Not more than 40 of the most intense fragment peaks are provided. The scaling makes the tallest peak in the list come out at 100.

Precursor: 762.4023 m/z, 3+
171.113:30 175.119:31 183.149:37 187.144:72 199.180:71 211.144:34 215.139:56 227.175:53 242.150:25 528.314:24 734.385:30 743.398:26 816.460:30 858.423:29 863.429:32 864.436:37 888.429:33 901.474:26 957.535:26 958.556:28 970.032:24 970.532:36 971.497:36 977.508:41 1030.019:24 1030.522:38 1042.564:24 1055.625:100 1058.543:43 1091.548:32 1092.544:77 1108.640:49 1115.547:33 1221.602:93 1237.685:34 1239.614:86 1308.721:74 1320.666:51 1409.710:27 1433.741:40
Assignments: 175.119 y1 +R; 743.398 y6; 858.423 y7 +D; 971.497 y8 +L; 1058.543 y9 +S; 1221.602 y10 +Y; 1320.666 y11 +V; 1433.741 y12 +L; 901.474 y16²⁺; 1030.019 y19²⁺ +AGE; 227.175 b2 +LL; 864.436 y15-NH3²⁺; 199.180 a2; 242.150 int LAG; 1030.522 y19²⁺ M+1
Assignment: LLAGEGPDVLVYSLDFGGH[+57.0215]LR
How sure: 0.70
Neutral mass: 2284.185 Da

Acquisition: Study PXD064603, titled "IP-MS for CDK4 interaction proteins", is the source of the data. Sample: Homo sapiens. Experimental condition: strain: HEK-293T; material: cells; genotype: Flag empty vector; treatment: anti-Flag immunoprecipitation; time: 48 h after transfection; extract: Flag M2-agarose pull-down, SDS-PAGE. Proteolytic enzyme: trypsin. Precursors were fragmented using HCD; instrument: Orbitrap Fusion Lumos.